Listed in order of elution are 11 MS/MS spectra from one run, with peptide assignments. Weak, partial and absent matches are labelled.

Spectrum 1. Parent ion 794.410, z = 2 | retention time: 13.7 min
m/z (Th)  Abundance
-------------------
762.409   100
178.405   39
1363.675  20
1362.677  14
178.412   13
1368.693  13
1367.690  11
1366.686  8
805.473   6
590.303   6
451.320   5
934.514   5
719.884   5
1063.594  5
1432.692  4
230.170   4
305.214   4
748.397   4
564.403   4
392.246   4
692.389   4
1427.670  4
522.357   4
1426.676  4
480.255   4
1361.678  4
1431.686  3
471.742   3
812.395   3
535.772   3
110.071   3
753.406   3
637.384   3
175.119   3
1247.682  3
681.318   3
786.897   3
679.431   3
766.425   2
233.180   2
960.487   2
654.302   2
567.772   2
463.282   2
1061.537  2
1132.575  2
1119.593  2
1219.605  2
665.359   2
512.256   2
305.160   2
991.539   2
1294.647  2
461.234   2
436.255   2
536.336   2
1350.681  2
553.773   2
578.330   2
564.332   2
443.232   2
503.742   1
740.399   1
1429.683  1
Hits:
- [TMTpro]-SATGALEGQM[Oxidation]FR | 90%
Modifications: a TMTpro tag on the N-terminus and oxidation on M10
Order not fixed by the main ion series: G4-A5, M10-F11
Fragment assignments:
- 175.119: y1
- 654.302: y5
- 392.246: b1
- 463.282: b2
- 564.332: b3
- 692.389: b5
- 805.473: b6
- 934.514: b7
- 991.539: b8
- 1119.593: b9
- 305.160: y2-17
- 590.303: y5-64
- 960.487: y9-64
- 503.742: y9-18(2+)
- 1061.537: y10-64
- 1132.575: y11-64
- 536.336: a3
- 762.409: precursor-64(2+)
- 305.214: whole tag

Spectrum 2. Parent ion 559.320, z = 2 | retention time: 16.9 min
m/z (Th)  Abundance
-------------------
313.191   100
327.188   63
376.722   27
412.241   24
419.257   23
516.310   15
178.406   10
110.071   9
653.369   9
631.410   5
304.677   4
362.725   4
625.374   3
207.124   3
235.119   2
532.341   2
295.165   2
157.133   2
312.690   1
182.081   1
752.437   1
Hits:
- [TMTpro]-NPHVALY | 99%
Modifications: a TMTpro tag on the N-terminus
Order not fixed by the main ion series: none
Fragment assignments:
- 182.081: y1
- 295.165: y2
- 419.257: b1
- 516.310: b2
- 653.369: b3
- 752.437: b4
- 376.722: b4(2+)
- 412.241: b5(2+)
- 625.374: a3
- 110.071: Imm-H

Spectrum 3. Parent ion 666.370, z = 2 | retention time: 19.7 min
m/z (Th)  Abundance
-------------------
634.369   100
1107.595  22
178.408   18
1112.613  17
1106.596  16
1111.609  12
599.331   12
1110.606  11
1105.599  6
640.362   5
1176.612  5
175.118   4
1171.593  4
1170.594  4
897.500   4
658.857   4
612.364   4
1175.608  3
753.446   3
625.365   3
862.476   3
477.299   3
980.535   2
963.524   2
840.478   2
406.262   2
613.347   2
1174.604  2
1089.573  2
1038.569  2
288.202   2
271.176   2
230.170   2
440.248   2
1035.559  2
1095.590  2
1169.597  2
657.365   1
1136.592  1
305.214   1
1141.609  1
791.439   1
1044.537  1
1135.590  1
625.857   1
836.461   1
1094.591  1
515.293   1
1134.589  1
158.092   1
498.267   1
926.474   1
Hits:
- [TMTpro]-TAYLSGM[Oxidation]LR | 90%
Modifications: a TMTpro tag on the N-terminus and oxidation on M7
Order not fixed by the main ion series: none
Fragment assignments:
- 175.118: y1
- 288.202: y2
- 926.474: y8
- 406.262: b1
- 477.299: b2
- 640.362: b3
- 753.446: b4
- 840.478: b5
- 897.500: b6
- 1044.537: b7
- 158.092: y1-17
- 271.176: y2-17
- 515.293: y5-64
- 791.439: y7-64
- 862.476: y8-64
- 980.535: b7-64
- 612.364: a3
- 634.369: precursor-64(2+)
- 657.365: precursor-18(2+)
- 305.214: whole tag

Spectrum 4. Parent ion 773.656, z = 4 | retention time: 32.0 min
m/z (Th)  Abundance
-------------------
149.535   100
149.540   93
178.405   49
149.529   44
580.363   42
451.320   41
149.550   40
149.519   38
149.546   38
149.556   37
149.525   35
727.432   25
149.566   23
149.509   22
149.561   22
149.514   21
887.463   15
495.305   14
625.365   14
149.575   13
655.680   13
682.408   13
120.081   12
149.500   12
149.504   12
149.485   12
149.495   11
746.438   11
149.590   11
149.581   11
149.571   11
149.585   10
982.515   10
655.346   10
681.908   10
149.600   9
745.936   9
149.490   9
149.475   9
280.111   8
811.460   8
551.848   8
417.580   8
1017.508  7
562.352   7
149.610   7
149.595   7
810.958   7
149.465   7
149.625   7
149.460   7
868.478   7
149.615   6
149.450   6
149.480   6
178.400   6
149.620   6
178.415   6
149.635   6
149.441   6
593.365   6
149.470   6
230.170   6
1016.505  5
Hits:
- [TMTpro]-K[TMTpro]HDIM[Oxidation]IQEN[Deamidated]GNGLEC[Carbamidomethyl]FEK[TMTpro] | 50%
- [TMTpro]-K[TMTpro]HDIM[Oxidation]IQENGN[Deamidated]GLEC[Carbamidomethyl]FEK[TMTpro] | 45%
The doubt is over which residue is modified.
Fragment assignments (top candidate):
- 451.320: y1
- 580.363: y2
- 727.432: y3
- 887.463: y4
- 1016.505: y5
- 495.305: b3(2+)
- 551.848: b4(2+)
- 625.365: b5(2+)
- 681.908: b6(2+)
- 745.936: b7(2+)
- 562.352: y2-18
- 120.081: Imm-F
- 682.408: b6(2+) isotope
- 746.438: b7(2+) isotope

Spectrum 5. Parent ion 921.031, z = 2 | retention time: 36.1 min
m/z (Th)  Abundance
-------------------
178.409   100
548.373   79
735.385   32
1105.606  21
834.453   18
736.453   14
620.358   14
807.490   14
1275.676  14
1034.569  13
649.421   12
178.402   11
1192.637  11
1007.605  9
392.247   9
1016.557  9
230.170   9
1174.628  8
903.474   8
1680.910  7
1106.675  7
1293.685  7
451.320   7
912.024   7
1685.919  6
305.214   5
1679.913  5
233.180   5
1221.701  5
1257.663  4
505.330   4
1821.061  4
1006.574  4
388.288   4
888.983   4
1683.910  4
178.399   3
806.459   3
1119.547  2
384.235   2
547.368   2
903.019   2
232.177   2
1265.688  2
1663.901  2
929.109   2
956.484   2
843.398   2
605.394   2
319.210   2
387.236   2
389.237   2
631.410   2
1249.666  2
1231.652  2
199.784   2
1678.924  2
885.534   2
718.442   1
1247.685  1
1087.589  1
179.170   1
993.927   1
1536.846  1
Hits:
- [TMTpro]-SLDDVSLASTPK[TMTpro] | 99%
Modifications: a TMTpro tag on the N-terminus and a TMTpro tag on K12
Order not fixed by the main ion series: S6-L7
Fragment assignments:
- 451.320: y1
- 548.373: y2
- 649.421: y3
- 736.453: y4
- 807.490: y5
- 1007.605: y7
- 1106.675: y8
- 1221.701: y9
- 392.247: b1
- 505.330: b2
- 620.358: b3
- 735.385: b4
- 834.453: b5
- 1034.569: b7
- 1105.606: b8
- 1192.637: b9
- 1293.685: b10
- 631.410: y3-18
- 718.442: y4-18
- 903.474: b6-18
- 1016.557: b7-18
- 1087.589: b8-18
- 1174.628: b9-18
- 1275.676: b10-18
- 806.459: a5
- 1006.574: a7
- 1265.688: a10
- 912.024: precursor-18(2+)
- 305.214: whole tag

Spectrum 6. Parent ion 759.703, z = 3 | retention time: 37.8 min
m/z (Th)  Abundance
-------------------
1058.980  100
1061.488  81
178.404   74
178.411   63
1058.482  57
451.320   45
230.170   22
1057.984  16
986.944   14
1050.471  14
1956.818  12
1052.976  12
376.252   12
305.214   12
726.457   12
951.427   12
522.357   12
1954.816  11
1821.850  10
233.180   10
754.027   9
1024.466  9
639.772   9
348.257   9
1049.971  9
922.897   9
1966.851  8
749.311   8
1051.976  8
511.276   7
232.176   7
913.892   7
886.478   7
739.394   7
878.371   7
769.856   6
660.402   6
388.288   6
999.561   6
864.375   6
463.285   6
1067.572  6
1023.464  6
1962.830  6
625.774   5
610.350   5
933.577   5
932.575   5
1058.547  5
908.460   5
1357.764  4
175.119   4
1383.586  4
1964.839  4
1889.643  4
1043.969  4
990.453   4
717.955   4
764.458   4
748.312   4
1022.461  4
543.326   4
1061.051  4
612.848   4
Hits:
- [TMTpro]-ASFENNC[Carbamidomethyl]EIGC[Carbamidomethyl]FAK[TMTpro] with a sodium ion in place of a proton (+21.982 Da); the site is not settled | 90%
Fragment assignments:
- 451.320: y1
- 522.357: y2
- 886.478: y5
- 999.561: y6
- 769.856: y10(2+)
- 951.427: y13(2+)
- 376.252: b1
- 463.285: b2
- 610.350: b3
- 739.394: b4
- 348.257: a1
- 754.027: precursor-17(3+)
- 305.214: whole tag

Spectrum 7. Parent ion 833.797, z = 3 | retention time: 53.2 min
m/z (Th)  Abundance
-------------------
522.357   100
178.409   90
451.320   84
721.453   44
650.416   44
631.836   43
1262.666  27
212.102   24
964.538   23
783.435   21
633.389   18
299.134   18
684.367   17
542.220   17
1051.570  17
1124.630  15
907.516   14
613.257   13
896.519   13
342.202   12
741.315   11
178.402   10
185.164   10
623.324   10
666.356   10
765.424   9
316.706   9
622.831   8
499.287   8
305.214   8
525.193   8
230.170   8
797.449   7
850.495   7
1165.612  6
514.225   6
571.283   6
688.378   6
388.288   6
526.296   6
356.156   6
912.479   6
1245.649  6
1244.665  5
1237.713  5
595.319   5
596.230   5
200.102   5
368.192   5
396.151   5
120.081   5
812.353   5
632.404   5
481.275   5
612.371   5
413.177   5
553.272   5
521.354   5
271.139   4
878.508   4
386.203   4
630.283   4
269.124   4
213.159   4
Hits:
- LVGQGASAVLLDLPNSGGEAQAK[TMTpro] | 99%
Modifications: a TMTpro tag on K23
Order not fixed by the main ion series: L1-V2, G3-A6, S7-A8, L11-D12
Fragment assignments:
- 451.320: y1
- 522.357: y2
- 650.416: y3
- 721.453: y4
- 850.495: y5
- 907.516: y6
- 964.538: y7
- 1051.570: y8
- 1165.612: y9
- 1262.666: y10
- 631.836: y10(2+)
- 688.378: y11(2+)
- 213.159: b2
- 526.296: b6
- 684.367: b8
- 783.435: b9
- 896.519: b10
- 1124.630: b12
- 1237.713: b13
- 632.404: y3-18
- 633.389: y3-17
- 1244.665: y10-18
- 1245.649: y10-17
- 622.831: y10-18(2+)
- 623.324: y10-17(2+)
- 595.319: b7-18
- 666.356: b8-18
- 765.424: b9-18
- 878.508: b10-18
- 185.164: a2
- 200.102: internal AQ
- 212.102: internal PN
- 271.139: internal AQA
- 299.134: internal PNS
- 342.202: internal LLD
- 356.156: internal PNSG
- 413.177: internal PNSGG
- 542.220: internal PNSGGE
- 305.214: whole tag

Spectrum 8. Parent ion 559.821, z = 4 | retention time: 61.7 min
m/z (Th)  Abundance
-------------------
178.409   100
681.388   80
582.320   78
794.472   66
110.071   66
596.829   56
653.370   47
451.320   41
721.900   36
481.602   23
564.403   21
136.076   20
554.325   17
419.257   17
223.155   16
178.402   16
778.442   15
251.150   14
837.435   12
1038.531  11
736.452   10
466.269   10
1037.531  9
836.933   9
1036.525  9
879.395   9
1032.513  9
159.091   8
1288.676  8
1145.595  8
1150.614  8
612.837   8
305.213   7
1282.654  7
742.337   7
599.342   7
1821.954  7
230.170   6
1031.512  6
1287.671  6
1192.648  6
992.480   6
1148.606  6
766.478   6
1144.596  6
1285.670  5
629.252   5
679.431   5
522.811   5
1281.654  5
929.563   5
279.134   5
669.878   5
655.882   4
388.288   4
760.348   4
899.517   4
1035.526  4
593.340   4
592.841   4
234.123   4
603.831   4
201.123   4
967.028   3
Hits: none found

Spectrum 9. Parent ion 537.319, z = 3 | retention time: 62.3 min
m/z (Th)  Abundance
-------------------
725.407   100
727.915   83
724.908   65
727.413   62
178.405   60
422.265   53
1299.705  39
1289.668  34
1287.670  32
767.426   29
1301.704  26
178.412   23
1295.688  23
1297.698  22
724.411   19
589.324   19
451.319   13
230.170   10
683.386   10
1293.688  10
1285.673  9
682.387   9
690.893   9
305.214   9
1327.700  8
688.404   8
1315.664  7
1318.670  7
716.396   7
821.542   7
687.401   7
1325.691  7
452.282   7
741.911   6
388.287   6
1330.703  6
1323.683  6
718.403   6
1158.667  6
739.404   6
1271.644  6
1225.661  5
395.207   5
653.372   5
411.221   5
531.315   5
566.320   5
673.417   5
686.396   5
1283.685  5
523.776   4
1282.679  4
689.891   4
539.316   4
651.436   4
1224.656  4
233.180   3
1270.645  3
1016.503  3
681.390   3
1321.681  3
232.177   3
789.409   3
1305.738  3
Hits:
- [TMTpro]-FSLDAVSLK[TMTpro] plus a sodium ion in place of a proton (+21.982 Da), site not determined | 35%
Fragment assignments:
- 451.319: y1
- 651.436: y3
- 821.542: y5
- 1158.667: y8
- 452.282: b1
- 539.316: b2
- 789.409: b4
- 531.315: precursor-18(3+)
- 305.214: whole tag

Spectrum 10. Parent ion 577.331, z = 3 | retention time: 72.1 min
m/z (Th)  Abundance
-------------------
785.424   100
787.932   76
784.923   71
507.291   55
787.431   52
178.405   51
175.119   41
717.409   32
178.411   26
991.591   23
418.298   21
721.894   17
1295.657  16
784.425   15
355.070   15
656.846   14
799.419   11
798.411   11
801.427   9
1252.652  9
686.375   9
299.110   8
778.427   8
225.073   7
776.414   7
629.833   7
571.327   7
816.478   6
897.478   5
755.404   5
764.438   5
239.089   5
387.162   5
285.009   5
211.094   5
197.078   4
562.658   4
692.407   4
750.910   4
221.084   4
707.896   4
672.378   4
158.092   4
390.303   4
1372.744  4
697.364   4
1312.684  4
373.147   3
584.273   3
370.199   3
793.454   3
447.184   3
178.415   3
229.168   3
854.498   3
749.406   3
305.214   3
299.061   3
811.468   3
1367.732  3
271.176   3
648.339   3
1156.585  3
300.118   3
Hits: no peptide assigned

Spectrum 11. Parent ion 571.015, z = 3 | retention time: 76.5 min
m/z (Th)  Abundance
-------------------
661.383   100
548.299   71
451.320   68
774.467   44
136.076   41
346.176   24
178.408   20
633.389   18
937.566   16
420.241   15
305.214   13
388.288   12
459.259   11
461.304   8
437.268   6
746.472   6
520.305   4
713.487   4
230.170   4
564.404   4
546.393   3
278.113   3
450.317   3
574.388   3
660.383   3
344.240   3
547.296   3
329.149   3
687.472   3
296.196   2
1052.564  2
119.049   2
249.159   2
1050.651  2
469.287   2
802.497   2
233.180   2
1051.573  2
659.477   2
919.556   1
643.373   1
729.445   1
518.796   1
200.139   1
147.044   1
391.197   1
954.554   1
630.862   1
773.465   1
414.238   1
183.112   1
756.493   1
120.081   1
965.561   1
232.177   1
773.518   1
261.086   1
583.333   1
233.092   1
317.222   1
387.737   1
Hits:
- [TMTpro]-DQLIYN[Ammonia-loss]LLK[TMTpro] | 65%
Fragment assignments:
- 451.320: y1
- 564.404: y2
- 937.566: y5
- 469.287: y5(2+)
- 1050.651: y6
- 420.241: b1
- 548.299: b2
- 661.383: b3
- 774.467: b4
- 546.393: y2-18
- 659.477: y3-18
- 756.493: y4-18
- 643.373: b3-18
- 520.305: a2
- 633.389: a3
- 746.472: a4
- 233.092: internal YN[Ammonia-loss]-28
- 261.086: internal YN[Ammonia-loss]
- 136.076: Imm-Y
- 305.214: whole tag

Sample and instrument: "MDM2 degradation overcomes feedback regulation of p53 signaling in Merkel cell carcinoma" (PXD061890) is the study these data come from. The sample originates from Homo sapiens. Protease used: trypsin. Recorded with HCD fragmentation (instrument: Orbitrap Fusion Lumos).